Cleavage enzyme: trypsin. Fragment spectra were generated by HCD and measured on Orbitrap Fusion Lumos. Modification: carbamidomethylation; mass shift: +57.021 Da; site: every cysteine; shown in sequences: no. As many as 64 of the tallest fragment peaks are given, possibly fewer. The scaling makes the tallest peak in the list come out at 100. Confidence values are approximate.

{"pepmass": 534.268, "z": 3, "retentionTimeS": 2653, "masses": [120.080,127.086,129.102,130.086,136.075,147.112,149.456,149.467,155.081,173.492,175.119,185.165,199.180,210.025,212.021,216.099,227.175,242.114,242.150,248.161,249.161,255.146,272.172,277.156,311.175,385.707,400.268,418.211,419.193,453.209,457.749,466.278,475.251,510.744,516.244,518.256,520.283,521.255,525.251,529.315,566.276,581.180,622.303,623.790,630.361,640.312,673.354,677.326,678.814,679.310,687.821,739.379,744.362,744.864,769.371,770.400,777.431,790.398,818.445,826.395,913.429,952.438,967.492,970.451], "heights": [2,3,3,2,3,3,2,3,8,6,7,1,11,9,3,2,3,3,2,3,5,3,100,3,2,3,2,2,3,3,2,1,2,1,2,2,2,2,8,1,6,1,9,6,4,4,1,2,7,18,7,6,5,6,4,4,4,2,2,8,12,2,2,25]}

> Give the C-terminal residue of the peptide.
Arginine (R)

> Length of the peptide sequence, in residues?
Residue count: 13.

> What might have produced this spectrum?
LLQDCGHFTEKPR (almost certain)

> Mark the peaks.
- 120.08: Imm-F
- 175.12: y1
- 199.18: a2
- 227.18: b2
- 242.15: internal LQ
- 255.15: y2-NH3
- 272.17: y2
- 400.27: y3
- 457.75: y7^2
- 529.32: y4
- 566.28: y9^2
- 623.79: y10^2
- 630.36: y5
- 678.81: y11-H2O^2
- 679.31: y11-NH3^2
- 687.82: y11^2
- 744.36: y12^2
- 744.86: y12^2+i
- 777.43: y6

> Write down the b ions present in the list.
b2.

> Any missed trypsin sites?
No missed sites.